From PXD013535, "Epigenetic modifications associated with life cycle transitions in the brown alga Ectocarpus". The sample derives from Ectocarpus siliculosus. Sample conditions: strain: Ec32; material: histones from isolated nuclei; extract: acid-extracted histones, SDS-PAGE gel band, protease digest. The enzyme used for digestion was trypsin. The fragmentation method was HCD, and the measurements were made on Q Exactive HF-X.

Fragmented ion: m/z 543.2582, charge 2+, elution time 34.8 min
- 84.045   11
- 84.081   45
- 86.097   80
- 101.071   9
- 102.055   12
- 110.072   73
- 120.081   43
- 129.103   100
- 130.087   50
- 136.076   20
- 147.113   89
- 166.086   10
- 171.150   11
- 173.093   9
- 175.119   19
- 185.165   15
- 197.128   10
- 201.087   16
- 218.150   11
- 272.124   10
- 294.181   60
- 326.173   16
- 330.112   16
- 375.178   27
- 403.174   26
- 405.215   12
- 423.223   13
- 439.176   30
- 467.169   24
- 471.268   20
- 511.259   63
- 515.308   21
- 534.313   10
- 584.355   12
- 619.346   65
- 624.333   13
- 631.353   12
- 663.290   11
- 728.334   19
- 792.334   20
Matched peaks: 147.113 = y1; 294.181 = y2; 423.223 = y3; 619.346 = y5; 330.112 = b3; 467.169 = b4; 663.290 = b6; 792.334 = b7; 129.103 = y1-H2O; 130.087 = y1-NH3; 405.215 = y3-H2O; 403.174 = b4-CH4SO; 728.334 = b7-CH4SO; 84.045 = a1; 439.176 = a4; 511.259 = p-CH4SO 2+; 197.128 = internal PV; 326.173 = internal PVE; 84.081 = Imm-K-NH3; 101.071 = Imm-Q; 102.055 = Imm-E; 110.072 = Imm-H; 120.081 = Imm-F
Call: [Gln->pyro-Glu]-QAM[Oxidation]HPVEFK
Confidence: 0.99
Close rivals: none
Mods: cyclisation to pyroglutamate on the N-terminus and oxidation on M3 | Formula: C49H72N12O14S | Error: +0.6 ppm | Matched intensity: 72% | Bonds covered: 5 of 8 | Protein match: Uncharacterized protein (Esi_0010_0010, D8LBW0) | Protein's organism: Ectocarpus siliculosus | Observed mass: 1084.502 Da